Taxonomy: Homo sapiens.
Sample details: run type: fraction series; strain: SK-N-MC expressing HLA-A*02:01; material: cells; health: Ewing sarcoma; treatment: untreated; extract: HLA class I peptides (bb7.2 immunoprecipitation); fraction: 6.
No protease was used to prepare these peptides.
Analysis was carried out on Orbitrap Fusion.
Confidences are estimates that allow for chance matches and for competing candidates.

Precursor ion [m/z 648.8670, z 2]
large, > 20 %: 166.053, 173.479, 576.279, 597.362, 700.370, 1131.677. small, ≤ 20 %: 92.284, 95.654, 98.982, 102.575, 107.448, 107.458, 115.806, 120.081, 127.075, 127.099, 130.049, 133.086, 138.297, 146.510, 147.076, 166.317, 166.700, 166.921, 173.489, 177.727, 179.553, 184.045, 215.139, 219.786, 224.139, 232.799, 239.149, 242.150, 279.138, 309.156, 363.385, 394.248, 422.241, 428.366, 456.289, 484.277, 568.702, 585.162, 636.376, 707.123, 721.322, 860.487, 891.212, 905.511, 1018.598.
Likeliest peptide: QLLELPPNLLM[Oxidation] (high)
Modified residues: oxidation on M11
Chemical formula: C59H101N13O17S
Calculated monoisotopic mass: 1295.7159 Da
Explained intensity: 54%
Bond coverage: 6 of 10
Protein's organism: Homo sapiens
Measured neutral mass: 1295.719 Da
Peak annotations: 166.053 is y1, 215.139 is y2-CH4SO, 224.139 is b2-H2O, 242.150 is b2, 279.138 is y2, 309.156 is internal PPN, 422.241 is internal LPPN, 484.277 is b4, 597.362 is b5, 636.376 is y6-CH4SO, 700.370 is y6, 905.511 is b8, 1018.598 is b9, 1131.677 is b10